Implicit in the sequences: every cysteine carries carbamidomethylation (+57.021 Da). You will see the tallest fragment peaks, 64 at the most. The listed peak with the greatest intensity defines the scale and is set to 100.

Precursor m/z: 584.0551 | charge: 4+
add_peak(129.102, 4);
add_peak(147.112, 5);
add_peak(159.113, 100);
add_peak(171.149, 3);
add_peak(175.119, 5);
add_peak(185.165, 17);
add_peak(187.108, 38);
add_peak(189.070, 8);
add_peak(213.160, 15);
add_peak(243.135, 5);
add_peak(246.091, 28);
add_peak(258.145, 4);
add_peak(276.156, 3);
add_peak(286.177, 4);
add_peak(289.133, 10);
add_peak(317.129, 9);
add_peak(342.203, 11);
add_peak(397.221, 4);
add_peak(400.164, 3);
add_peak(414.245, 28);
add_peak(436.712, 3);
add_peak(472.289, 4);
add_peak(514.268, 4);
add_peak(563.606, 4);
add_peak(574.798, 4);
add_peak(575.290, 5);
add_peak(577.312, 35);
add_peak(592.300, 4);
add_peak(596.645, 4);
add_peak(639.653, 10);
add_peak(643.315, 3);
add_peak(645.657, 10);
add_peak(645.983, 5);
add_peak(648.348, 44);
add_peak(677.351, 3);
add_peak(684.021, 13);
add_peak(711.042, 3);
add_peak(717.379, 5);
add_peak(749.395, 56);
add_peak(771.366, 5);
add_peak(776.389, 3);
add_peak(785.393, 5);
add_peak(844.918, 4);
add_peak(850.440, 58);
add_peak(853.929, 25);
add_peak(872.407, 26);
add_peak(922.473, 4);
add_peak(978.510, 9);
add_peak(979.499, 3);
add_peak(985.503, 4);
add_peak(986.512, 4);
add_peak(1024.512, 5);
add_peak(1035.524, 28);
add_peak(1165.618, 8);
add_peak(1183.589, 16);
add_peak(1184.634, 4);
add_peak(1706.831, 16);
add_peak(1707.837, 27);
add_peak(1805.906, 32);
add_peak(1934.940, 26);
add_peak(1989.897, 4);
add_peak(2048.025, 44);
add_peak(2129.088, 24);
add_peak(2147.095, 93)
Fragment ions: 129.102 -> y1-H2O, 147.112 -> y1, 159.113 -> a2, 185.165 -> int VL-CO, 187.108 -> b2, 213.160 -> int VL, 243.135 -> int LE, 258.145 -> y2-H2O, 276.156 -> y2, 286.177 -> b3, 342.203 -> int VLE, 436.712 -> y7++, 514.268 -> y4, 592.300 -> y10++, 643.315 -> y5, 645.657 -> y16+++, 749.395 -> y19+++, 771.366 -> y6, 776.389 -> y13-H2O++, 785.393 -> y13++, 844.918 -> y14-H2O++, 853.929 -> y14++, 872.407 -> y7, 985.503 -> y8, 986.512 -> y8 isotope, 1024.512 -> y17++, 1183.589 -> y10, 1706.831 -> y14, 1707.837 -> y14 isotope, 1805.906 -> y15, 1934.940 -> y16, 2048.025 -> y17, 2129.088 -> y18-H2O, 2147.095 -> y18
Sequences that fit:
#1 SVVLEVHEEKPTITQEHTEK (confidence 99%)
Modified residues: none
Elemental formula: C101H165N27O36
Calculated mass: 2332.1911 Da
Share of listed intensity explained: 64%
Source protein: Pre-mRNA-splicing factor SLU7 (LOC113499873, A0A7E5W6L4)
Position in protein: 435-454
Species: Trichoplusia ni

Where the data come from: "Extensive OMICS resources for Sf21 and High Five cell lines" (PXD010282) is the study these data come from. The study covers Spodoptera frugiperda and Trichoplusia ni. Proteolysis: trypsin. Multiply charged fragments may be listed at their singly charged m/z, since the data were charge-deconvoluted.